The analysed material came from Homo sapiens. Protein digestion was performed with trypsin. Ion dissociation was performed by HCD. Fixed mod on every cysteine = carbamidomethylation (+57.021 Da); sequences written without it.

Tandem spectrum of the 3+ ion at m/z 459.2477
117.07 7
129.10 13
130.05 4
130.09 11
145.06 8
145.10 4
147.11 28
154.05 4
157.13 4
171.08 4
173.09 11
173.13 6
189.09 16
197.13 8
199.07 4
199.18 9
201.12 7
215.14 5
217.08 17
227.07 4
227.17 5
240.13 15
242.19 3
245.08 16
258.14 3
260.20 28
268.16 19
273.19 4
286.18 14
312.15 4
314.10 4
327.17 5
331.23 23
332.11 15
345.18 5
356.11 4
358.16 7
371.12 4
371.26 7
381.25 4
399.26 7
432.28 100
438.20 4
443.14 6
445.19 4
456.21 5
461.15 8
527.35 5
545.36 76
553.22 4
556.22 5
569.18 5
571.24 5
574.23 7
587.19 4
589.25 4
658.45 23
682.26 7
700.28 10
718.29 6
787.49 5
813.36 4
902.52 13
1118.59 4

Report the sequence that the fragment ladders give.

The precursor is at m/z 459.2477, its charge is 3+, and its neutral mass is 1374.721 Da.

y ladder, read from the C-terminal end, beginning with water plus a proton (19.018):
y1 147.11: +128.09 = K
y2 260.20: +113.09 = L/I
y3 331.23: +71.03 = A
y4 432.28: +101.05 = T
y5 545.36: +113.08 = L/I
y6 658.45: +113.09 = L/I
y7 787.49: +129.04 = E
y8 902.52: +115.03 = D
y10 1118.59: +216.07 = a gap, perhaps D + T, or E + S
Last y ion to MH+: 257.14 = a gap, perhaps E + K, or R + T

The b-ion series, read from the N-terminus, with a start of 1.007 (one proton):
b2 145.06: +144.05 = a gap, perhaps G + S
b3 258.14: +113.08 = L/I
b4 345.18: +87.04 = S
b6 589.25: +244.07 = a gap, perhaps D + E, or M(+15.99) + P
b7 718.29: +129.04 = E

The complement of y 902.52 lies 129.04 from b 345.18: E

Partial sequence: [144.05 Da]LSEDELLTALK. L is written for L/I.

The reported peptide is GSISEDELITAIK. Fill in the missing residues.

Gap 144.05 -> GS (144.053)
Total: 1374.724 Da calculated, 1374.721 Da from the precursor.

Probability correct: 99%
Peak labels: 432.28 y4+; 545.36 y5+; 147.11 y1+; 260.20 y2+; 658.45 y6+; 331.23 y3+; 268.16 ITA-H2O internal; 217.08 SE internal; 245.08 ED internal; 189.09 SE-CO internal; 332.11 SED internal; 240.13 b3-H2O+; 286.18 ITA internal; 902.52 y8+; 129.10 y1-H2O+; 173.09 TA internal; 130.09 y1-NH3+; 700.28 b7-H2O+; 199.18 LI-CO internal; 461.15 SEDE internal; 197.13 IT-H2O internal; 145.06 b2+; 201.12 SI internal; 399.26 LITA internal; 117.07 a2+; 358.16 DEL internal; 718.29 b7+; 173.13 SI-CO internal; 787.49 y7+; 345.18 b4+; 571.24 b6-H2O+; 527.35 y5-H2O+; 456.21 b5-H2O+; 215.14 IT internal; 327.17 b4-H2O+; 227.17 LI internal; 145.10 TA-CO internal; 273.19 y5++; 445.19 ISED internal; 1118.59 y10+; 589.25 b6+; 314.10 SED-H2O internal; 813.36 b8-H2O+; 227.07 ED-H2O internal; 199.07 SE-H2O internal; 258.14 b3+; 242.19 y2-H2O+